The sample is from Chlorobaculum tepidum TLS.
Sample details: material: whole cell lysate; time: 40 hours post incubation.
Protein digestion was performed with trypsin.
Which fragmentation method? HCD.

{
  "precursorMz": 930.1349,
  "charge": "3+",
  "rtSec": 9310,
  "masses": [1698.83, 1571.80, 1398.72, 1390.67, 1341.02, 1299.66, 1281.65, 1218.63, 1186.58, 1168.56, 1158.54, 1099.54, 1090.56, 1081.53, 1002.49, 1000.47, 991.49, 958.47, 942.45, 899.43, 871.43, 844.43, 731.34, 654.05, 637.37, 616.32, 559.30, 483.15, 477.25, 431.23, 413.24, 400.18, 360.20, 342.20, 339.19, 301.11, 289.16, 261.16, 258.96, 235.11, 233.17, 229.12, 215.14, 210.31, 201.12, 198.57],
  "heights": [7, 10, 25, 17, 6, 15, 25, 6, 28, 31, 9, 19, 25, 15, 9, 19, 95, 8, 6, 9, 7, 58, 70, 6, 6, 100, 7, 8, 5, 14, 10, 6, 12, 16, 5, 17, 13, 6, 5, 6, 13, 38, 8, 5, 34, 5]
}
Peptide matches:
1. DLIAYEGHTVSLVGDQVFLDGQAANR (confidence 0.99)
Modifications: none
Chemical formula: C122H190N34O41
Share of listed intensity explained: 88%
Backbone bonds with an ion: 19 of 25
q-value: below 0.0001
Protein: Signal peptidase I (lepB, Q8KCH1)
Species: Chlorobaculum tepidum
Neutral mass: 2787.383 Da
Order not fixed by the main ion series: D1-L2, Y5-H8, G14-D15, N25-R26
Matched peaks: [(201.12, "a2"), (229.12, "b2"), (233.17, "int(FL-CO)"), (235.11, "int(AY)"), (261.16, "int(FL)"), (289.16, "y2"), (301.11, "int(GDQ)"), (342.20, "b3"), (360.20, "y3"), (400.18, "int(VGDQ)"), (413.24, "b4"), (431.23, "y4"), (559.30, "y5"), (616.32, "y6"), (731.34, "y7"), (844.43, "y8"), (871.43, "a8"), (899.43, "b8"), (991.49, "y9"), (1000.47, "b9"), (1081.53, "b10-H2O"), (1090.56, "y10"), (1099.54, "b10"), (1168.56, "b11-H2O"), (1186.58, "b11"), (1218.63, "y11"), (1281.65, "b12-H2O"), (1299.66, "b12"), (1390.67, "y13"), (1398.72, "b13"), (1698.83, "b16")]